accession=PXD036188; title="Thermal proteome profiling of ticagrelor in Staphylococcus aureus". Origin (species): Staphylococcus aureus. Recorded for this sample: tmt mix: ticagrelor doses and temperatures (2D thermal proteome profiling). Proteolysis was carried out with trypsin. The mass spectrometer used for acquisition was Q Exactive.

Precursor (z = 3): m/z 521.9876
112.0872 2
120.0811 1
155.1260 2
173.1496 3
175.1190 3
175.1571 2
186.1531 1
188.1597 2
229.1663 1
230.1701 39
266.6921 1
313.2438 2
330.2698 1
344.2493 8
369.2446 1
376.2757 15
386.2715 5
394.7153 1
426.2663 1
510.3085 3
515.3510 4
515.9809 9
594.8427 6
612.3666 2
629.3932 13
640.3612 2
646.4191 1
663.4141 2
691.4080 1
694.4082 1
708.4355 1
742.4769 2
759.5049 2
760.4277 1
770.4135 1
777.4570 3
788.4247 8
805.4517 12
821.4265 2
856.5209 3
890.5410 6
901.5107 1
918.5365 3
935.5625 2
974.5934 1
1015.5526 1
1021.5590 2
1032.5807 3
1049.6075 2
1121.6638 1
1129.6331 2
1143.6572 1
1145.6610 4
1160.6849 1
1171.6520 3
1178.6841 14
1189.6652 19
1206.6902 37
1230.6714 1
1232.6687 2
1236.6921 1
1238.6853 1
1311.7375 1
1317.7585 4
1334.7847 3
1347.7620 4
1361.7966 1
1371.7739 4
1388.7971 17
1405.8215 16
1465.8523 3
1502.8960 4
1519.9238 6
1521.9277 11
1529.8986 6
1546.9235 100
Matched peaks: {"y1": 376.2757, "y2²⁺": 266.6921, "y3": 646.4191, "y4": 759.5049, "y6": 974.5934, "y7": 1121.6638, "y8": 1178.6841, "b1": 386.2715, "b4": 691.4080, "b5": 805.4517, "b6": 918.5365, "b7": 1032.5807, "b8²⁺": 594.8427, "y2-NH3": 515.3510, "y3-NH3": 629.3932, "y4-NH3": 742.4769, "y5-NH3": 856.5209, "b2-NH3": 426.2663, "b5-NH3": 788.4247, "b5-NH3²⁺": 394.7153, "b6-NH3": 901.5107, "b7-NH3": 1015.5526, "b8-NH3": 1171.6520, "a4": 663.4141, "a5": 777.4570, "a6": 890.5410, "p-H2O³⁺": 515.9809, "immonium R-NH3": 112.0872, "immonium F": 120.0811, "intact tag": 230.1701}
Shortlist:
1) [+229.1629]-RGFTNINRK[+229.1629] [99%]
Mods: a TMT 6/10/11-plex tag on the N-terminus and a TMT 6/10/11-plex tag on K9
Molecular formula: C63[13C]8H120N20[15N]2O17
Calculated mass: 1562.9411 Da
Cleavages seen: 8 of 8
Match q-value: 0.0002
Protein: Large ribosomal subunit protein uL15 (rplO, P0A0F5)
Measured neutral mass: 1562.941 Da
Order not fixed by the main ion series: none